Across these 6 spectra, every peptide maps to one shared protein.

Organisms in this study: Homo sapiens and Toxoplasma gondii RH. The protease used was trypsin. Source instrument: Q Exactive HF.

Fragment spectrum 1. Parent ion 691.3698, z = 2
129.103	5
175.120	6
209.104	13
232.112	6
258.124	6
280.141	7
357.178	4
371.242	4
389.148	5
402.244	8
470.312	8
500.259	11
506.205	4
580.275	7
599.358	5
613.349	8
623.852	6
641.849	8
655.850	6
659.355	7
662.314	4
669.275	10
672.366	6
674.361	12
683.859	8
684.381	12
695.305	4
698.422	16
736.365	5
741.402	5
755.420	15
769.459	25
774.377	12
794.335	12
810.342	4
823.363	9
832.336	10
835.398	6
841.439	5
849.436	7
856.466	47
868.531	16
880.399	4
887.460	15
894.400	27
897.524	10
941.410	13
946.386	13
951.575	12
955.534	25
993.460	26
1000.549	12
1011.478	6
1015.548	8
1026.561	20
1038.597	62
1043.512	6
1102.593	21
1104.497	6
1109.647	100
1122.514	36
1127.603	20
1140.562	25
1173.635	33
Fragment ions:
* 175.120 = y1 +R
* 371.242 = y3 +PV
* 470.312 = y4 +V
* 599.358 = y5 +E
* 769.459 = y7 +GI
* 868.531 = y8 +V
* 1102.593 = y10 +SM(ox)
* 1173.635 = y11 +A
* 655.850 = y12(2+) +H
* 209.104 = b2 +AH
* 280.141 = b3 +A
* 1038.597 = y10-CH4SO
* 623.852 = y12-CH4SO(2+)
Call: AHASM(ox)VGIEVPVR [0.99]
Likely interfering peptide: LDQAVTAALGPNGR (2+), giving b3 357.178, y5 500.259, y7 684.381, y8 755.420, y9 856.466, y10 955.534

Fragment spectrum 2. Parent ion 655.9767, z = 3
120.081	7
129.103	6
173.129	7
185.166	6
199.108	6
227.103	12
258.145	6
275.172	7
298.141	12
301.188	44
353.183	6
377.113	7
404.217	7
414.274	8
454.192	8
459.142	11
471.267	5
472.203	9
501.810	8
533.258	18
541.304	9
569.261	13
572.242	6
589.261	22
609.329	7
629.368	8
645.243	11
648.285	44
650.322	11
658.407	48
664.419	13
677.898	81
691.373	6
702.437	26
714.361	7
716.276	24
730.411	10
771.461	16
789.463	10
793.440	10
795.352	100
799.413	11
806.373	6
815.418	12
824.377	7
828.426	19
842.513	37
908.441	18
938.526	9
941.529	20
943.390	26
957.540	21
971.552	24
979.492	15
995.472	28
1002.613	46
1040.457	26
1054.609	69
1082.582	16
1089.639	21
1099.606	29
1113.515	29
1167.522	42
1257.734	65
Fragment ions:
* 275.172 = y3 +GAK
* 404.217 = y4 +E
* 533.258 = y5 +E
* 648.285 = y6 +D
* 795.352 = y7 +F
* 908.441 = y8 +L
* 995.472 = y9 +S
* 1167.522 = y11 +GD
* 589.261 = b5
* 799.413 = b7 +PI
* 129.103 = y1-H2O
* 258.145 = y3-NH3
* 572.242 = b5-NH3
* 185.166 = a2
* 377.113 = internal-DNM(ox)
* 120.081 = imm. F
Call: VLDNM(ox)PIGDSLFDEEGAK [0.99]

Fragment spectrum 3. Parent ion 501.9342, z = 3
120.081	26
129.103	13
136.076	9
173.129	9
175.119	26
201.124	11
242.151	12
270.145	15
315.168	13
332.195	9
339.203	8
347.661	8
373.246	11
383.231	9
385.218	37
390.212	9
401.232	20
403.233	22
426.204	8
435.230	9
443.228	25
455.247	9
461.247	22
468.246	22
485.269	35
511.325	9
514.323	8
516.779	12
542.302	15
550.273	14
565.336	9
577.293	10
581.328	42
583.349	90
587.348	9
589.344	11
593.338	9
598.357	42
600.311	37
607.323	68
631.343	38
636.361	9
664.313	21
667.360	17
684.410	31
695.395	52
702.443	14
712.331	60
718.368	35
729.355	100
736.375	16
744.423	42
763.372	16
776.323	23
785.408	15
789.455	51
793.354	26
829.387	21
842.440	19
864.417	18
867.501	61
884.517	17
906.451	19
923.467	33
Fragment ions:
* 175.119 = y1 +R
* 403.233 = y3 +LD
* 550.273 = y4 +M(ox)
* 664.313 = y5 +N
* 793.354 = y6 +E
* 906.451 = y7 +I
* 485.269 = b4
* 598.357 = b5 +L
* 385.218 = y3-H2O
* 600.311 = y5-CH4SO
* 729.355 = y6-CH4SO
* 776.323 = y6-NH3
* 842.440 = y7-CH4SO
* 339.203 = b3-H2O
* 468.246 = b4-NH3
* 581.328 = b5-NH3
Call: DKIQLIENM(ox)LDR [0.99]

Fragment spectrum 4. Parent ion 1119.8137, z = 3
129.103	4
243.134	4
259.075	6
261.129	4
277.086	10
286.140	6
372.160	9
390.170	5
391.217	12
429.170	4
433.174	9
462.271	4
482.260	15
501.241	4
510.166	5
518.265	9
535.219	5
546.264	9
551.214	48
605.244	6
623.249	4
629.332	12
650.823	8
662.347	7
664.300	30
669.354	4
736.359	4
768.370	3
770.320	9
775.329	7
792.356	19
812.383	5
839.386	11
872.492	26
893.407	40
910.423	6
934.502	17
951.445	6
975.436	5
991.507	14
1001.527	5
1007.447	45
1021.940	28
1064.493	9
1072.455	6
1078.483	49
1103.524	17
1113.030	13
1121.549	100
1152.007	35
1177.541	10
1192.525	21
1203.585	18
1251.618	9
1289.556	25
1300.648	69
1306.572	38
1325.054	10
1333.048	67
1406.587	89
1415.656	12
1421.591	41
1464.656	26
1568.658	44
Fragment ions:
* 551.214 = y4
* 664.300 = y5 +I
* 792.356 = y6 +Q
* 893.407 = y7 +T
* 1007.447 = y8 +N
* 1078.483 = y9 +A
* 1192.525 = y10 +N
* 1306.572 = y11 +N
* 1421.591 = y12 +D
* 1568.658 = y13 +F
* 1021.940 = y17(2+)
* 1152.007 = y19(2+) +FL
* 1333.048 = y22(2+) +SC(cam)D
* 1406.587 = y23(2+) +F
* 286.140 = b3 +GVE
* 433.174 = b4 +M(ox)
* 546.264 = b5 +L
* 775.329 = y6-NH3
* 482.260 = b5-CH4SO
* 629.332 = b6-CH4SO
* 129.103 = a2
* 518.265 = a5
* 259.075 = internal-EM(ox)-H2O
* 261.129 = internal-M(ox)L
* 277.086 = internal-EM(ox)
* 372.160 = internal-EM(ox)L-H2O
* 390.170 = internal-EM(ox)L
* 510.166 = internal-FSC(cam)D
Call: GVEM(ox)LFSC(cam)DFLC(cam)ADKFDNNANTQIC(cam)EDK [0.99]

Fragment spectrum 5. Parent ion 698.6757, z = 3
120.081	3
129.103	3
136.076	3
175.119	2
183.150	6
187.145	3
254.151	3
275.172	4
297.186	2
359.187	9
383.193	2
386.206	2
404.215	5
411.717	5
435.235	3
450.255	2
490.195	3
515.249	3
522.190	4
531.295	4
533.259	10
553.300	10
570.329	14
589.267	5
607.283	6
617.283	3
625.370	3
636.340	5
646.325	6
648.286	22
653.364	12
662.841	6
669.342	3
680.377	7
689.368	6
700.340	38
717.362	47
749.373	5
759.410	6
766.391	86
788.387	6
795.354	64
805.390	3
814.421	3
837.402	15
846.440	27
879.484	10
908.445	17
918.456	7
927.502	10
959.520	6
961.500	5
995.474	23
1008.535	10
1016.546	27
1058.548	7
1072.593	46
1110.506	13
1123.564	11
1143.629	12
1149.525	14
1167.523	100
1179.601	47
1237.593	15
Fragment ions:
* 275.172 = y3 +GAK
* 404.215 = y4 +E
* 533.259 = y5 +E
* 648.286 = y6 +D
* 795.354 = y7 +F
* 908.445 = y8 +L
* 995.474 = y9 +S
* 1110.506 = y10 +D
* 1167.523 = y11 +G
* 570.329 = b5
* 717.362 = b6 +M(ox)
* 359.187 = b6(2+)
* 814.421 = b7 +P
* 927.502 = b8 +I
* 129.103 = y1-H2O
* 386.206 = y4-H2O
* 515.249 = y5-H2O
* 1149.525 = y11-H2O
* 553.300 = b5-NH3
* 653.364 = b6-CH4SO
* 700.340 = b6-NH3
* 837.402 = b15-NH3(2+)
* 689.368 = a6
* 383.193 = internal-PIGD
* 120.081 = imm. F
Call: KVLDNM(ox)PIGDSLFDEEGAK [0.99]

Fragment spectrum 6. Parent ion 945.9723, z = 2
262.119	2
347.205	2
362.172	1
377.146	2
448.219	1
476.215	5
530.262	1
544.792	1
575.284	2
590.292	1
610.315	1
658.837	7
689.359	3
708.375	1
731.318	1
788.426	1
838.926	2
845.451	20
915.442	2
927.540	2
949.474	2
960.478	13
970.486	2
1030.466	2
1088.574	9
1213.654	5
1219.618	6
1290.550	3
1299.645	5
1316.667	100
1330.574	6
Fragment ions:
* 347.205 = y3 +ATR
* 590.292 = y5 +QD
* 689.359 = y6 +V
* 788.426 = y7 +V
* 845.451 = y8 +G
* 960.478 = y9 +D
* 1088.574 = y10 +K
* 544.792 = y10(2+)
* 1219.618 = y11 +M
* 610.315 = y11(2+)
* 1316.667 = y12 +P
* 658.837 = y12(2+)
* 708.375 = y13(2+) +V
* 838.926 = y15(2+) +FN
* 362.172 = b3 +VDF
* 476.215 = b4 +N
* 575.284 = b5 +V
* 1299.645 = y12-NH3
* 448.219 = a4
* 262.119 = internal-FN
* 377.146 = internal-DFN
Call: VDFNVPMKDGVVQDATR [0.99]

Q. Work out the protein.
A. Phosphoglycerate kinase (BN1205_009660, B9QI15, Toxoplasma gondii).

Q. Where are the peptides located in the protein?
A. VDFNVPMKDGVVQDATR (24-40), AHASMVGIEVPVR (173-185), DKIQLIENMLDR (220-231), KVLDNMPIGDSLFDEEGAK (247-265), VLDNMPIGDSLFDEEGAK (248-265), GVEMLFSCDFLCADKFDNNANTQICEDK (278-305).

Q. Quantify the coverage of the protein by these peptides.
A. Out of 418 residues, 89; that is 21%.